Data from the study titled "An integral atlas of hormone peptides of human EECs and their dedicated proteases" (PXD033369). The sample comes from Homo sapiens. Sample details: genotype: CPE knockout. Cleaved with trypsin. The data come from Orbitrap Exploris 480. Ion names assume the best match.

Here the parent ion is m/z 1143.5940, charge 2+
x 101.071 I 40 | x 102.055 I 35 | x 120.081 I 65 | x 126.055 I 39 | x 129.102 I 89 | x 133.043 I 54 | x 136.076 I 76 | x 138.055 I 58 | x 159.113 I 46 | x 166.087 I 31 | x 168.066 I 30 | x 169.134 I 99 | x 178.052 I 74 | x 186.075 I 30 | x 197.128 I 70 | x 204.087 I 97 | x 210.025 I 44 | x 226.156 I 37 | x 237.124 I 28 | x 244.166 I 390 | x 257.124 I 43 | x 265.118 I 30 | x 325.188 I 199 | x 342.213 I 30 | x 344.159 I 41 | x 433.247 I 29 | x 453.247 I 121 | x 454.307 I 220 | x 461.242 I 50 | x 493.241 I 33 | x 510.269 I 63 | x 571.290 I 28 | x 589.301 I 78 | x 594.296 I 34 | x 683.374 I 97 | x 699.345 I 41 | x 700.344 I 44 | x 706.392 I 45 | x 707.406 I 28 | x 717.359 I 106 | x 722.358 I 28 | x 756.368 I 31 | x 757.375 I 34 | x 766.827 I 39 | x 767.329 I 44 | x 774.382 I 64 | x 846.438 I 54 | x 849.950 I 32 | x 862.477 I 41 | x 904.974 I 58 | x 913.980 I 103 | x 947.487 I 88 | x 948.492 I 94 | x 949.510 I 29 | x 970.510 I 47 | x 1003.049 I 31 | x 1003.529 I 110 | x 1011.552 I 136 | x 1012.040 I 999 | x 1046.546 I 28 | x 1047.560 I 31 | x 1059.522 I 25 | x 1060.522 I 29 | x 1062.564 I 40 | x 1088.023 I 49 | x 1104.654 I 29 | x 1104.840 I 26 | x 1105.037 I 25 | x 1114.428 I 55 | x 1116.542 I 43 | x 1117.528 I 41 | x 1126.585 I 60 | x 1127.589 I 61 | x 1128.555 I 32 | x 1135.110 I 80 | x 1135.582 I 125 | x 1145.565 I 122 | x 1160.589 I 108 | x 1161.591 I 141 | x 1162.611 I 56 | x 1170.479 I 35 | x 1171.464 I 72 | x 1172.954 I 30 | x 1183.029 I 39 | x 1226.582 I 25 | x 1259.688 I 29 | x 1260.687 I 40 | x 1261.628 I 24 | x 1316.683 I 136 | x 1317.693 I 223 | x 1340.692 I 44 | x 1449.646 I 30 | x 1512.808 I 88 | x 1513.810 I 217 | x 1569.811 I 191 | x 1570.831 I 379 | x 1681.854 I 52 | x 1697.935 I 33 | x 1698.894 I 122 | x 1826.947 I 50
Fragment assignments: y2 +PK (244.166); y4 +PI (454.307); y7 +GGD (683.374); y8 +Y (846.438); y9 +T (947.487); y10 +V (1046.546); y11 +N (1160.589); y12 +V (1259.688); y13 +G (1316.683); y15 +PV (1512.808); y16 +G (1569.811); y20++ (1011.552); b2 +YT (265.118); b4 +PV (461.242); b5 +Q (589.301); b6 +Q (717.359); b7 +G (774.382); b9 +PV (970.510); b11 +GV (1126.585); y1-H2O (129.102); y2-H2O (226.156); y18-NH3++ (904.974); b3-H2O (344.159); b5-H2O (571.290); b6-H2O (699.345); b7-H2O (756.368); a2 (237.124); a4 (433.247); PVQ internal (325.188); PVQQ internal (453.247); PVQQG internal (510.269); immonium Q (101.071); immonium Y (136.076); y9 M+1 (948.492); b11 M+1 (1127.589); y11 M+1 (1161.591); y12 M+1 (1260.687)
Best match: YTPVQQGPVGVNVTYGGDPIPK
Conf.: near certain
Alternative assignments: none found
Modifications: none
Molecular formula: C104H160N26O32
Monoisotopic mass: 2285.1692 Da
Explained intensity: 41%
Bonds covered: 14 of 21
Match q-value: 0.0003
Protein match: Filamin-A (FLNA, P21333)
Location: 937-958
Observed mass: 2285.173 Da
Residues whose order the peaks leave open: Y1-T2, P3-V4, P8-V9, G16-D18, P19-I20, P21-K22